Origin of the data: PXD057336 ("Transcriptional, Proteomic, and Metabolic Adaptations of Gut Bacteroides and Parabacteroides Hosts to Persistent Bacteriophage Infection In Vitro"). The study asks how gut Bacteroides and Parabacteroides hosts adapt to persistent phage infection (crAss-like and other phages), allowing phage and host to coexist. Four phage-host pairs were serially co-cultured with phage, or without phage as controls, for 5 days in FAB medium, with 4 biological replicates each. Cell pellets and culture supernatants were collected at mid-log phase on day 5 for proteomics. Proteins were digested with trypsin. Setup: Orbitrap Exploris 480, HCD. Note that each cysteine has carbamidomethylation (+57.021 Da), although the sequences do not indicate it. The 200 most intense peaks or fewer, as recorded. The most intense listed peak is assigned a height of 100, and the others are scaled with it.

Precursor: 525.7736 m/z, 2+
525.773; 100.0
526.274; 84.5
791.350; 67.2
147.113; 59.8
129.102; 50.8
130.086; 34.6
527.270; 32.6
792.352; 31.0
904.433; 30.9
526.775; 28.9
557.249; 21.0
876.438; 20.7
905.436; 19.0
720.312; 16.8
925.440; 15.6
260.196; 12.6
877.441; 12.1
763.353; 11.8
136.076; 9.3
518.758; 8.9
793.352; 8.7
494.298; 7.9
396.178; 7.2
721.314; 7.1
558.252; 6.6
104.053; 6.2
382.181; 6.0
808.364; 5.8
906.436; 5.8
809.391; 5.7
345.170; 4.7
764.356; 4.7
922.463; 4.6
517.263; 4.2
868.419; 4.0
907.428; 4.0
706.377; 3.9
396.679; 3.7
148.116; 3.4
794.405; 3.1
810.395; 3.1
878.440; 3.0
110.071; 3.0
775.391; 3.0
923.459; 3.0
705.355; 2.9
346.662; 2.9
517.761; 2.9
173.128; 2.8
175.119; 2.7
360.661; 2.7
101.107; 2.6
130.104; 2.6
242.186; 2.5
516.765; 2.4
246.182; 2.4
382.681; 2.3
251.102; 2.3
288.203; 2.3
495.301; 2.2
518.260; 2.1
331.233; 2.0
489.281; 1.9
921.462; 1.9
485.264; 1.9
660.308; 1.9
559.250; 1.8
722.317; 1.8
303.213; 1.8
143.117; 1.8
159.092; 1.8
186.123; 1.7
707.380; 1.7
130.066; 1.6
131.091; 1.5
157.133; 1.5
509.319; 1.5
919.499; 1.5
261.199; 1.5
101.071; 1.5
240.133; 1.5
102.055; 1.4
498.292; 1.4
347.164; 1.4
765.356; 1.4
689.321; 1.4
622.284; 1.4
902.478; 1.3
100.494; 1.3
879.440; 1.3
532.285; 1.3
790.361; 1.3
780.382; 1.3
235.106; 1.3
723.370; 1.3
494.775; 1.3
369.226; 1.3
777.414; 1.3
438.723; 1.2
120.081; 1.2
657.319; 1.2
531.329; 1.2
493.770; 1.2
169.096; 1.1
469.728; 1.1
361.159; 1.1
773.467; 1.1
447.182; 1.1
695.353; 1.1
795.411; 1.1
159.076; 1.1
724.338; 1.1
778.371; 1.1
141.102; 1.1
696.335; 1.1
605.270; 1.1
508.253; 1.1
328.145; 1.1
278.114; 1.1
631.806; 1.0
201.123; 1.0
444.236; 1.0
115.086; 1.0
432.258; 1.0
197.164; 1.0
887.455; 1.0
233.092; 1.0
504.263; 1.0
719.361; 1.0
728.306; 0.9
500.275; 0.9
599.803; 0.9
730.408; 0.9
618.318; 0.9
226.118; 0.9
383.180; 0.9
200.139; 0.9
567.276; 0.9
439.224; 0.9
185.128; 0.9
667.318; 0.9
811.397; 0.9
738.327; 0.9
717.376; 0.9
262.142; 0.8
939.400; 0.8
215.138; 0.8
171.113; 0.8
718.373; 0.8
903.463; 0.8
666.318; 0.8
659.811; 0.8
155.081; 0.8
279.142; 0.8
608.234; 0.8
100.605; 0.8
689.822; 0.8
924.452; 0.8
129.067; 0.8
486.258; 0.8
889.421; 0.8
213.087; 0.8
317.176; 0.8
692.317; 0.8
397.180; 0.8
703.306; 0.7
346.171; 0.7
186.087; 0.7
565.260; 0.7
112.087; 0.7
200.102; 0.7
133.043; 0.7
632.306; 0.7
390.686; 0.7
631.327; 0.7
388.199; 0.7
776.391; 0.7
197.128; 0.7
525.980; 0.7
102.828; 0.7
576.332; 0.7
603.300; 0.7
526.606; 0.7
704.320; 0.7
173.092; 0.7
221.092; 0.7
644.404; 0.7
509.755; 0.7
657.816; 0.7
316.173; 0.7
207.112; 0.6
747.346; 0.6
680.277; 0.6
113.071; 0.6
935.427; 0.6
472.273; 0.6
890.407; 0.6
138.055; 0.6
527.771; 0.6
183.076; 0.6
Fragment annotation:
ion	m/z
y1 +K	147.113
y2 +I	260.196
y3 +A	331.233
y4 +Y	494.298
y6 +PD	706.377
y8 +GR	919.499
b3 +MGR	345.170
b5 +PD	557.249
b6 +Y	720.312
b6^2	360.661
b7 +A	791.350
b7^2	396.178
b8 +I	904.433
y1-18	129.102
y1-17	130.086
y2-18	242.186
y8-17	902.478
b3-17	328.145
a3	317.176
a6	692.317
a7	763.353
a8	876.438
prec-18^2	516.765
prec-17^2	517.263
prec^2	525.773
internal-AI-28	157.133
internal-AI	185.128
internal-YA-28	207.112
internal-PD	213.087
internal-YA	235.106
K immonium	101.107
M immonium	104.053
R-17 immonium	112.087
Y immonium	136.076
y1-18 iso1	130.104
y1-17 iso1	131.091
y1 iso1	148.116
y2 iso1	261.199
b3 iso1	346.171
b6^2 iso1	361.159
b7^2 iso1	396.679
b7^2 iso2	397.180
y4 iso1	495.301
prec-17^2 iso1	517.761
prec-17^2 iso2	518.260
prec^2 iso1	526.274
prec^2 iso2	526.775
b5 iso1	558.252
b5 iso2	559.250
y6 iso1	707.380
b6 iso1	721.314
b6 iso2	722.317
a7 iso1	764.356
a7 iso2	765.356
b7 iso1	792.352
b7 iso2	793.352
a8 iso1	877.441
a8 iso2	878.440
a8 iso3	879.440
b8 iso1	905.436
b8 iso2	906.436
Candidates, best first:
- MGRPDYAIK (confidence 0.99)
Monoisotopic mass: 1049.5328 Da
Precursor error: -0.1 ppm
Intensity explained: 75%
Bonds covered: 6 of 8
Precursor neutral mass: 1049.533 Da